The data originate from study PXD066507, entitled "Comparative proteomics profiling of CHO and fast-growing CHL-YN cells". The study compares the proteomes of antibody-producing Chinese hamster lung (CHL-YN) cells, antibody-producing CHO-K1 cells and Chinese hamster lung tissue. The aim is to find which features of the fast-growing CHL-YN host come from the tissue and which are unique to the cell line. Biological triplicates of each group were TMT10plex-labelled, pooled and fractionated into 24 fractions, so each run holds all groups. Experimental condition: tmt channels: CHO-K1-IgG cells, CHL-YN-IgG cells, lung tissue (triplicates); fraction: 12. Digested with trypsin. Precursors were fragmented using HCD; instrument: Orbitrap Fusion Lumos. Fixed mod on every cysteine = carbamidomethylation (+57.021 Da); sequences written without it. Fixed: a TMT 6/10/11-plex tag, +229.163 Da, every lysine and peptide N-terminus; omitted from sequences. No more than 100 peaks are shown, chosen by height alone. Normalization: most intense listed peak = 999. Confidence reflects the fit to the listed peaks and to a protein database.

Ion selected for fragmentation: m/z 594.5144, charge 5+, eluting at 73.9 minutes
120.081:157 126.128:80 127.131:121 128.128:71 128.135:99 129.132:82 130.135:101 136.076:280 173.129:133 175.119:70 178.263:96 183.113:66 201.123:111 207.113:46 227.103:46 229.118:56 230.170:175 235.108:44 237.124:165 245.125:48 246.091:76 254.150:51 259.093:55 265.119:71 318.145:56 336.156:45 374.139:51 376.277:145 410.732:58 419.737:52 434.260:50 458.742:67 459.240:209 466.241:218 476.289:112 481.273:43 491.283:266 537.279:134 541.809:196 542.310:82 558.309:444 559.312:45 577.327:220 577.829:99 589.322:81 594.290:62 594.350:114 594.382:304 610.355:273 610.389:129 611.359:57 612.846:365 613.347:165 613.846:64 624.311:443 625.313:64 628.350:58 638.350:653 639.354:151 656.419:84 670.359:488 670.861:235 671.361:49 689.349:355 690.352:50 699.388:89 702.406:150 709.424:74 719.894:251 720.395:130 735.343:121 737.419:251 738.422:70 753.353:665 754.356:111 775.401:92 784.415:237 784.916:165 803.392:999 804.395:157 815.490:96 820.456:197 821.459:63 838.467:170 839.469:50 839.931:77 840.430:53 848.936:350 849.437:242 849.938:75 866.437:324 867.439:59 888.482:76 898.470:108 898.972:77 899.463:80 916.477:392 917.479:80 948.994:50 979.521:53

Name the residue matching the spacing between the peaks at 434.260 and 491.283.
The step is 57.023; glycine (G) has residue mass 57.021 and matches it.

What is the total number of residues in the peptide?
Its length is 23 residues.

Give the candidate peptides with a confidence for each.
#1 GFGFVTYATVEEVDAAMNARPHK - 99%

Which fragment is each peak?
- imm. F, 120.081
- tag reporter, 126.128
- tag reporter, 127.131
- tag reporter, 128.128
- tag reporter, 128.135
- tag reporter, 129.132
- tag reporter, 130.135
- imm. Y, 136.076
- tag ion, 230.170
- int TYA-H2O, 318.145
- int TYA, 336.156
- y1, 376.277
- b2, 434.260
- y6++, 476.289
- b3, 491.283
- y7++, 541.809
- y7++ iso1, 542.310
- y8++, 577.327
- y8++ iso1, 577.829
- a4, 610.355
- y3, 610.389
- a4 iso1, 611.359
- y9++, 612.846
- y9++ iso1, 613.347
- y9++ iso2, 613.846
- b4, 638.350
- b4 iso1, 639.354
- y10++, 670.359
- y10++ iso1, 670.861
- y10++ iso2, 671.361
- a5, 709.424
- y11++, 719.894
- y11++ iso1, 720.395
- b5, 737.419
- b5 iso1, 738.422
- y12++, 784.415
- y12++ iso1, 784.916
- b6-H2O, 820.456
- b6-H2O iso1, 821.459
- b6, 838.467
- b6 iso1, 839.469
- y13-H2O++, 839.931
- y13-H2O++ iso1, 840.430
- y13++, 848.936
- y13++ iso1, 849.437
- y13++ iso2, 849.938
- y14++, 898.470
- y14++ iso1, 898.972
- y15++, 948.994
Another precursor seems to contribute: NDVMNLLESAGFSR (3+, m/z 594.64): y1 175.119, b2 459.240, y4 466.241, y5 537.279, b3 558.309, y6 624.311, b4 689.349, y7 753.353, b5 803.392, y8 866.437, b6 916.477, y9 979.521